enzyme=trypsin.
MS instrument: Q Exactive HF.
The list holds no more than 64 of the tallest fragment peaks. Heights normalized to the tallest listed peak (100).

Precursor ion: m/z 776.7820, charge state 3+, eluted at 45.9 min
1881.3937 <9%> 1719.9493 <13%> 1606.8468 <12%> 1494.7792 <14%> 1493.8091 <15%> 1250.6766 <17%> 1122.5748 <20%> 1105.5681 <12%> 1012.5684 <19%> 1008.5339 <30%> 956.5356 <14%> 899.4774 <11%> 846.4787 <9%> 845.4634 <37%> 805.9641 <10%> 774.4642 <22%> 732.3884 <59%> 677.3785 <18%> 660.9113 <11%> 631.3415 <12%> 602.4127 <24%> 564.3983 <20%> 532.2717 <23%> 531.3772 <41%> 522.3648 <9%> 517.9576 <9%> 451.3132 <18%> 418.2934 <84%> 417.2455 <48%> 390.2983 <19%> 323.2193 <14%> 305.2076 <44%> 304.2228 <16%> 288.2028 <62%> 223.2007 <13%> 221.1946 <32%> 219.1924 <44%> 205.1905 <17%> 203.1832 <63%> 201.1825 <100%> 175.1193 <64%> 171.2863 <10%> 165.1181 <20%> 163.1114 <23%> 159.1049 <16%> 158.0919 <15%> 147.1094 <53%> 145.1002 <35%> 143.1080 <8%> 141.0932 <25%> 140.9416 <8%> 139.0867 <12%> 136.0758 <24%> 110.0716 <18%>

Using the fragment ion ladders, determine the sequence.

The uncharged mass of the precursor at m/z 776.7820 (3+) is 2327.324 Da.

From the C-terminus, the y series, with water plus one proton (19.018) as its origin:
y1 175.1193: +156.1015 = R
y2 288.2028: +113.0835 = L/I
y3 417.2455: +129.0427 = E
y4 532.2717: +115.0262 = D
y5 631.3415: +99.0698 = V
y6 732.3884: +101.0469 = T
y7 845.4634: +113.0750 = L/I
y8 1008.5339: +163.0705 = Y
y9 1122.5748: +114.0409 = N
MH+ exceeds the last y ion by 1205.76, corresponding to a stretch that the mass alone does not identify

With a proton (1.007) as the starting point, the b ladder from the N-terminus reads:
b1 418.2934: +417.2861 = L/I with the terminal +304.21
b2 531.3772: +113.0838 = L/I
b3 602.4127: +71.0355 = A
b5 774.4642: +172.0515 = a gap that fits D + G (order open)

Across the two ladders, b 774.4642 to the complement of y 1122.5748: 432.30 = K(+304.21)

Putting the steps together: [iTRAQ8plex]-LLA[172.0515]K[iTRAQ8plex]NYLTVDELR. This is not a full sequence. Leu and Ile weigh the same, so both are written L.

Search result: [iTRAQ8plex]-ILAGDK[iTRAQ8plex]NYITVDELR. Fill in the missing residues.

GD weighs 172.048, for the gap of 172.0515.
The whole peptide comes to 2327.331 Da, against 2327.324 measured.

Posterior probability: 0.99
Peaks accounted for: 136.08 -> Imm-Y | 158.09 -> y1-17 | 175.12 -> y1 | 288.20 -> y2 | 390.30 -> a1 | 417.25 -> y3 | 418.29 -> b1 | 531.38 -> b2 | 532.27 -> y4 | 602.41 -> b3 | 631.34 -> y5 | 660.91 -> b7^2 | 732.39 -> y6 | 774.46 -> b5 | 845.46 -> y7 | 899.48 -> y13^2 | 956.54 -> b12^2 | 1008.53 -> y8 | 1012.57 -> b13-17^2 | 1105.57 -> y9-17 | 1122.57 -> y9